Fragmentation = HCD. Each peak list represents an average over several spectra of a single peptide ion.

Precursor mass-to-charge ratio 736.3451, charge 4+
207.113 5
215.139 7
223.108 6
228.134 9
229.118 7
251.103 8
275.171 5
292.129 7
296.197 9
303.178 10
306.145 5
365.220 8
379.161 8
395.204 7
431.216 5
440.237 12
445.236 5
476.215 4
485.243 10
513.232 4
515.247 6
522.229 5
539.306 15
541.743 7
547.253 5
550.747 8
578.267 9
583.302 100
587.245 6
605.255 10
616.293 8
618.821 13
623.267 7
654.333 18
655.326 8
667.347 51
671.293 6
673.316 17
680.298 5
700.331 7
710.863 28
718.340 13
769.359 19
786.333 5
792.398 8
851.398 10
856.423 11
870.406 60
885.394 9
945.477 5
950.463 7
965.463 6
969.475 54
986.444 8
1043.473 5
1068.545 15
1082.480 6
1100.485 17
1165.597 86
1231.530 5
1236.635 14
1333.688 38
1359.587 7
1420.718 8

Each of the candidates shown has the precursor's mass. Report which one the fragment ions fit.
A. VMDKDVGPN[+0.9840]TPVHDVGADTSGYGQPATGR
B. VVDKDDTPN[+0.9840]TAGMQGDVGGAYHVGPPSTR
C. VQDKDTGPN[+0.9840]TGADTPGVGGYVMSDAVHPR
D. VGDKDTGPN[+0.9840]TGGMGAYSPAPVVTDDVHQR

Answer: D (VGDKDTGPN[+0.9840]TGGMGAYSPAPVVTDDVHQR).

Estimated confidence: secure
Identified fragments: int(YS-CO) = 223.11; int(YS) = 251.10; int(GAY) = 292.13; int(PVV) = 296.20; y2 = 303.18; int(PAPV) = 365.22; int(GAYS) = 379.16; y3 = 440.24; y12^3+ = 445.24; y8^2+ = 485.24; b11-H2O^2+ = 513.23; b5 = 515.25; y4 = 539.31; b12-H2O^2+ = 541.74; b12^2+ = 550.75; y10^2+ = 583.30; b6 = 616.29; y11^2+ = 618.82; y5 = 654.33; y5 iso1 = 655.33; y12^2+ = 667.35; b15-H2O^2+ = 671.29; b7 = 673.32; b15^2+ = 680.30; y13^2+ = 710.86; y6 = 769.36; y14^2+ = 792.40; y16^2+ = 856.42; y7 = 870.41; b9 = 885.39; y18^2+ = 950.46; y8 = 969.48; b10 = 986.44; b11 = 1043.47; y9 = 1068.55; b12-H2O = 1082.48; b12 = 1100.49; y10 = 1165.60; b13 = 1231.53; y11 = 1236.64; y12 = 1333.69; b15 = 1359.59; y13 = 1420.72